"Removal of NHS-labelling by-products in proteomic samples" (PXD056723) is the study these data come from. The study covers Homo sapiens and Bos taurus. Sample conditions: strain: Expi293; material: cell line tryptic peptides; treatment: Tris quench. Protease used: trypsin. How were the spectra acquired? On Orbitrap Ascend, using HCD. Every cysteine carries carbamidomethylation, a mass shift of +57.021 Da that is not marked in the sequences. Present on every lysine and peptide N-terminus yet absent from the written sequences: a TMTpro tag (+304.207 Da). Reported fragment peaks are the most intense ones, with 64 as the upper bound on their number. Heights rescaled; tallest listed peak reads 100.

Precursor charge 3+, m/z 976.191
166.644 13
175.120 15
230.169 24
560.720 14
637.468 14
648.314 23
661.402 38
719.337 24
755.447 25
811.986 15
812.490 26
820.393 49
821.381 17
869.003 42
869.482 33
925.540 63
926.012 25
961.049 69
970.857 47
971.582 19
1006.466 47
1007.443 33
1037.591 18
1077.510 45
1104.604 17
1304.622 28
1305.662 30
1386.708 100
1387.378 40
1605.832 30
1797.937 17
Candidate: VNEKIETSINLAWTAGSNNTR
Confidence: firm
Modified residues: only the fixed ones | Molecular formula: C114[13C]14H210N32[15N]4O41 | Share of listed intensity explained: 51% | Cleavages seen: 10 of 20 | Precursor neutral mass: 2925.551 Da | Residues whose order the peaks leave open: V1-E6, T7-S8, G16-T20
Ions assigned:
- y1, 175.120
- y6, 648.314
- y7, 719.337
- y8, 820.393
- y9, 1006.466
- y10, 1077.510
- y12, 1304.622
- b6(2+), 661.402
- b8(2+), 755.447
- b9(2+), 811.986
- b10(2+), 869.003
- b11(2+), 925.540
- b12(2+), 961.049
- b9(2+) isotope, 812.490